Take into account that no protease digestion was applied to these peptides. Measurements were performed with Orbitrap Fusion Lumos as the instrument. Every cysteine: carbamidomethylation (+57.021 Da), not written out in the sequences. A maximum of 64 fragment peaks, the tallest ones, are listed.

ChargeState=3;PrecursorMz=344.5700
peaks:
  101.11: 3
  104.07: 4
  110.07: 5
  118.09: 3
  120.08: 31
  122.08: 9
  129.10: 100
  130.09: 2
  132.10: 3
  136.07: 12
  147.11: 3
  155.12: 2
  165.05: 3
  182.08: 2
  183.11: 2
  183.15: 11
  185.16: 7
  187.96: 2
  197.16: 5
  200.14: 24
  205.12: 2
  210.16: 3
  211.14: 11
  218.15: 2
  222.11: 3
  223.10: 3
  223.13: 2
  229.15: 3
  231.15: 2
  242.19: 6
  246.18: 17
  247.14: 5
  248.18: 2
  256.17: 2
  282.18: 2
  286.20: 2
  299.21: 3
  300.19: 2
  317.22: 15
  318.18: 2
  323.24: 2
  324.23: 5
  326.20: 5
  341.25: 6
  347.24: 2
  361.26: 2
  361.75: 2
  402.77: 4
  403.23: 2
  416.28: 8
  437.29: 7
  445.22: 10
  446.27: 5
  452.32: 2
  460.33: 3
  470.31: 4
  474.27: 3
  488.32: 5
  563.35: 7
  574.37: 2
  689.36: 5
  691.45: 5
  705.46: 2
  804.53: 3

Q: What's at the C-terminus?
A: Valine [V].

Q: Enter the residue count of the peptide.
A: Number of residues: 9.

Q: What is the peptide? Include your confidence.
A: KVLKFVAKV
Confidence: 0.99

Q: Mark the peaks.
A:
mz,ion
120.08,Imm-F
246.18,y2
317.22,y3
211.14,b2-NH3
416.28,y4
563.35,y5
341.25,b3
488.32,internal VLKF
691.45,y6
446.27,internal KFVA
324.23,b3-NH3
402.77,y7++
804.53,y7
229.15,y2-NH3
101.11,a1
118.09,y1
299.21,y3-H2O
210.16,b2-H2O
318.18,internal FVA
323.24,b3-H2O
282.18,y5++
452.32,b4-NH3
300.19,y3-NH3

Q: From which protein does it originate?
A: Non-structural maintenance of chromosomes element 3 homolog (NSMCE3, Q96MG7, Homo sapiens), residues 262 to 270.